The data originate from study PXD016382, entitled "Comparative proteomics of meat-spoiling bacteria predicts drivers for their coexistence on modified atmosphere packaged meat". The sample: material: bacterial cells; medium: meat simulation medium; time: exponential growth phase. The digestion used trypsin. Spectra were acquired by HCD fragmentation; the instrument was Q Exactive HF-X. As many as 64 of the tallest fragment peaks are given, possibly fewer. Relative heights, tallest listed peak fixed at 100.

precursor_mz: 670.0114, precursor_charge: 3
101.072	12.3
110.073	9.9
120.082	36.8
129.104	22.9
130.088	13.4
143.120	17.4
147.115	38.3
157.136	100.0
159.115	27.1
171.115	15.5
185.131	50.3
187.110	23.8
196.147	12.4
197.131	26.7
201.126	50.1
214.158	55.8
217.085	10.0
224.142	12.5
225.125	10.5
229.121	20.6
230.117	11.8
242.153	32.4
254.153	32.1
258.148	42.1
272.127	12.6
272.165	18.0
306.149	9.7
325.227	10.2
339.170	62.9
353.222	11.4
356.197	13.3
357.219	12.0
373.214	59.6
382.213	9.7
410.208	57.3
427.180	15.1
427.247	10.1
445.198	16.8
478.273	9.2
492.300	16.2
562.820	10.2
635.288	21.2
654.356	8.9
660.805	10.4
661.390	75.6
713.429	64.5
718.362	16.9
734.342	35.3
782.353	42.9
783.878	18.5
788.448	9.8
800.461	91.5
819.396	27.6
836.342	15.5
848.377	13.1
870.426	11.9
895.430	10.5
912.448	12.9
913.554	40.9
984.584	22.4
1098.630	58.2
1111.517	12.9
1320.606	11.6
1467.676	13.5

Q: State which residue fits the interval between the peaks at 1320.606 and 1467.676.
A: The gap amounts to 147.070; the matching residue is phenylalanine (F) at residue mass 147.068.

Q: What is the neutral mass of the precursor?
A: 2007.012 Da. Working: subtract the proton mass 1.00728 from the m/z, then multiply by 3.

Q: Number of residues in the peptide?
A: Residue count: 18.

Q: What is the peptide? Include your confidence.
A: ALSVAVFDTSFHQTMPEK
Certainty: 99%

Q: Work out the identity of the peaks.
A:
- y(1), 147.12
- y(3), 373.21
- y(3) 2+, 187.11
- y(7), 870.43
- y(11), 1320.61
- y(11) 2+, 660.81
- y(12), 1467.68
- y(12) 2+, 734.34
- y(13) 2+, 783.88
- y(14) 2+, 819.40
- y(16) 2+, 912.45
- b(2), 185.13
- b(3), 272.17
- y(1)-H2O, 129.10
- y(1)-NH3, 130.09
- y(2)-H2O, 258.15
- b(3)-H2O, 254.15
- b(4)-H2O, 353.22
- a(2), 157.14
- int(SVAV), 357.22
- imm. Q, 101.07
- imm. H, 110.07
- imm. F, 120.08

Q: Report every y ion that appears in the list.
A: y1, y3, y7, y11, y12, y13, y14 and y16.